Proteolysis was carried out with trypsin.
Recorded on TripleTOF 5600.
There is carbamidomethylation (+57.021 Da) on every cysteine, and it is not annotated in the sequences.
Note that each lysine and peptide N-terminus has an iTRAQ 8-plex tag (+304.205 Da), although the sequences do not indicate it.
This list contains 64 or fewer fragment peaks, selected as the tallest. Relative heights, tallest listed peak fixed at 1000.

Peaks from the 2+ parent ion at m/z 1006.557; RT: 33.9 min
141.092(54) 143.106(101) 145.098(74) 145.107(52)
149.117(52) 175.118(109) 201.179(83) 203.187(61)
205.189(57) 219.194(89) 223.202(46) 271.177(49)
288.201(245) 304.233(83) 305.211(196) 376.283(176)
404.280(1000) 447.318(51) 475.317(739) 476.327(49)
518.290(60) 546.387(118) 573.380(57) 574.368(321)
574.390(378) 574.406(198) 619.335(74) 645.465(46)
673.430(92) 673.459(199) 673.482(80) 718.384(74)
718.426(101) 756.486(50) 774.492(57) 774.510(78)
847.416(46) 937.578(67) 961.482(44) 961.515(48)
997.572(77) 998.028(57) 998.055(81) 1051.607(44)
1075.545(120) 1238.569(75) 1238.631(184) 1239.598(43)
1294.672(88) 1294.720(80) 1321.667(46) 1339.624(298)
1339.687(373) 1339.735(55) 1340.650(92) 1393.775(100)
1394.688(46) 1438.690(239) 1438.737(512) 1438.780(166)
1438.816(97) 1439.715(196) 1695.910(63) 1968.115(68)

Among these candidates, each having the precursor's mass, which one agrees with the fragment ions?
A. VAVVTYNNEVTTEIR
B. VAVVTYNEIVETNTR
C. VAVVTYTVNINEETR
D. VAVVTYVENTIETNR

Selected: A, VAVVTYNNEVTTEIR.

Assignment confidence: 99%
Peak labels: 175.118 = y1 | 271.177 = y2-NH3 | 288.201 = y2 | 305.211 = cleaved tag | 376.283 = a1 | 404.280 = b1 | 447.318 = a2 | 475.317 = b2 | 518.290 = y4 | 546.387 = a3 | 574.390 = b3 | 619.335 = y5 | 673.459 = b4 | 756.486 = b5-H2O | 774.510 = b5 | 937.578 = b6 | 961.482 = y8 | 998.028 = precursor-NH3++ | 1051.607 = b7 | 1075.545 = y9 | 1294.672 = b9 | 1339.624 = y11 | 1393.775 = b10 | 1438.737 = y12